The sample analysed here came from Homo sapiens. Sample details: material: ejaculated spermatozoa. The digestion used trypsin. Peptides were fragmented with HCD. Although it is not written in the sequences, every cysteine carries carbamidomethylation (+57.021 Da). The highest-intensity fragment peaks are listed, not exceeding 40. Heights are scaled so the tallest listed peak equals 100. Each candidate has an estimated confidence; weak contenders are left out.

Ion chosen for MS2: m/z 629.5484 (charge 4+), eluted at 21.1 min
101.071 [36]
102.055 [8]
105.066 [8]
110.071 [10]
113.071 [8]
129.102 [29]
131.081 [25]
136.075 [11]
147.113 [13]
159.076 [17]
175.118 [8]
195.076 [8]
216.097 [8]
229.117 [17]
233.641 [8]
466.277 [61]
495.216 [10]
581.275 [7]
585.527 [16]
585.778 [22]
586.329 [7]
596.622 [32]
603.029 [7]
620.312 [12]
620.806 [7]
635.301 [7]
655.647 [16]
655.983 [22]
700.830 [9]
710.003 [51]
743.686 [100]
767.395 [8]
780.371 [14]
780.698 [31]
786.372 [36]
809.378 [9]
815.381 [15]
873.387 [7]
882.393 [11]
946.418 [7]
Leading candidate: ASQTYNNPVRDRECQTEPPPR
P(correct): 0.90
Modified residues: only the fixed ones; Formula: C103H163N35O37S; Matched intensity: 58%; Cleavages seen: 8 of 20; From protein: Dynein axonemal intermediate chain 1 (DNAI1, Q9UI46); Protein positions: 198-218; Residues whose order the peaks leave open: N6-D11, R12-E17
Annotated peaks: [(101.071, "imm. Q"), (102.055, "imm. E"), (131.081, "a2"), (136.075, "imm. Y"), (159.076, "b2"), (175.118, "y1"), (216.097, "internal SQ"), (233.641, "y4(2+)"), (466.277, "y4"), (635.301, "y10(2+)"), (655.647, "y16(3+)"), (655.983, "y16(3+) 13C"), (710.003, "y17(3+)"), (743.686, "y18(3+)"), (786.372, "y19(3+)"), (815.381, "y20(3+)")]